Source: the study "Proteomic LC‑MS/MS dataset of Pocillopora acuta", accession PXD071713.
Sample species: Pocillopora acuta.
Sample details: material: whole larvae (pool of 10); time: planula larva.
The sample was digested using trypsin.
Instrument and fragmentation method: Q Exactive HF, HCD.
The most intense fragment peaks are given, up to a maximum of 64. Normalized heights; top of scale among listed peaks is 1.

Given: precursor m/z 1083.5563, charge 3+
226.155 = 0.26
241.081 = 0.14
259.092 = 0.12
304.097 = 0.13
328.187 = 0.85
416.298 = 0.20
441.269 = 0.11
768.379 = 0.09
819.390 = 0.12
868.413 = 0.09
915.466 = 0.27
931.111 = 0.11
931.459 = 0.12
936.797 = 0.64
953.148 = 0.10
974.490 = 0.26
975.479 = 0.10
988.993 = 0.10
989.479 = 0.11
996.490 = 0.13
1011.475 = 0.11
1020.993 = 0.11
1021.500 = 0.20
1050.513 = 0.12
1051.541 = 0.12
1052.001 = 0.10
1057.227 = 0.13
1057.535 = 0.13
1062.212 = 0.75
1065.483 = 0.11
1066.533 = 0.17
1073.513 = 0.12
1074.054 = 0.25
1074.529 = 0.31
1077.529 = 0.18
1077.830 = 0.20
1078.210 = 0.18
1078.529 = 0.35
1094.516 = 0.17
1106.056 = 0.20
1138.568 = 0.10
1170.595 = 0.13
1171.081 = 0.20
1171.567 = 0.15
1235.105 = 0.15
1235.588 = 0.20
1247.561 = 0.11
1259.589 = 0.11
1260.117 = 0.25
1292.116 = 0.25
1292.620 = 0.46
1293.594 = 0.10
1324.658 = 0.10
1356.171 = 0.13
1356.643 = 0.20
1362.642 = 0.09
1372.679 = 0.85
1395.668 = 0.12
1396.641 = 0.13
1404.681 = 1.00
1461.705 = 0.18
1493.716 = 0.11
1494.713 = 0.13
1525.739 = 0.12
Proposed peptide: VVELPKNEEGLGFNVM[Oxidation]GGREQNSPIYISR, probability 0.90
Modified residues: oxidation on M16
Molecular formula: C141H226N40O46S
Calculated mass: 3247.6296 Da
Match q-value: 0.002
Fragment annotation:
328.187: b3
441.269: b4
915.466: b17 2+
974.490: y26 3+
988.993: y18-CH4SO 2+
1020.993: y18 2+
1021.500: b9-NH3
1062.212: p-CH4SO 3+
1074.054: y20-CH4SO 2+
1077.529: y19 2+
1078.529: b10-NH3
1106.056: y20 2+
1138.568: y21-CH4SO 2+
1170.595: y21 2+
1235.105: y22 2+
1260.117: y23-CH4SO 2+
1292.116: y23 2+
1292.620: y23 2+ M+1
1356.171: b25 2+
1395.668: y25-H2O 2+
1404.681: y25 2+
1525.739: y27 2+